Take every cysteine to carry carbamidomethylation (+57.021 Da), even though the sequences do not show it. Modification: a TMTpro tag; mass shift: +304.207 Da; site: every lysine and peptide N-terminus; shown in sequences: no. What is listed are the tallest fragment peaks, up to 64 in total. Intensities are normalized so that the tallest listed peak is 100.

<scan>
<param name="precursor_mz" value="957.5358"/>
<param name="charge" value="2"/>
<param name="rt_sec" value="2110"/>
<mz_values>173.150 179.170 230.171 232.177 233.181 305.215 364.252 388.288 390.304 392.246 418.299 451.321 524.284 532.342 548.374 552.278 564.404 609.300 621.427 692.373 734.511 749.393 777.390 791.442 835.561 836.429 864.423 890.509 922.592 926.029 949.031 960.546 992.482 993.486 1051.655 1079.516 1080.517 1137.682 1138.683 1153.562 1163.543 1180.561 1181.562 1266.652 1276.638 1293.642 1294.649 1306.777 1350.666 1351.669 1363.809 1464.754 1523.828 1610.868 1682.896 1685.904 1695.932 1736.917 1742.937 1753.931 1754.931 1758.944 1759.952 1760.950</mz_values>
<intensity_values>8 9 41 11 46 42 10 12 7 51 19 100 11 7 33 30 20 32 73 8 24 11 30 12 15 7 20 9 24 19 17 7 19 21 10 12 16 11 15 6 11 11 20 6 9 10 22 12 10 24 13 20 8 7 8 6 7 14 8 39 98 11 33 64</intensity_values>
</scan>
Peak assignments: 451.32 y1, 621.43 y3, 392.25 b1, 305.22 whole tag, 609.30 b3, 777.39 b5, 552.28 b2, 734.51 y4, 922.59 y6, 993.49 b7 iso1, 564.40 y2, 864.42 b6, 992.48 b7, 949.03 parent-NH3^2, 835.56 y5, 1138.68 y8 iso1, 1079.52 b8, 1180.56 b9, 749.39 a5, 524.28 a2, 1163.54 b9-NH3, 1137.68 y8, 1350.67 b11, 364.25 a1, 1293.64 b10, 836.43 a6
Top hit: SCGPASQSTLGLK, firm
Elemental formula: C69[13C]14H142N18[15N]4O26S; Monoisotopic mass: 1913.0537 Da; Mass error: +1.7 ppm; Intensity explained: 47%; Backbone bonds with an ion: 11 of 12; From protein: Nucleolar and spindle-associated protein 1 (NUSAP1, Q9BXS6); Protein positions: 255-267; Stretches of unproven order: P4-A5

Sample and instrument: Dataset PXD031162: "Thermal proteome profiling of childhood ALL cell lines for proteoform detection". This sample is of Homo sapiens origin. Sample details: material: cells; health: childhood B cell precursor acute lymphoblastic leukemia; extract: soluble protein after heat treatment; fraction: 56. Protease for the digest: trypsin. The peptide ions were fragmented by HCD; the mass spectrometer was Q Exactive HF.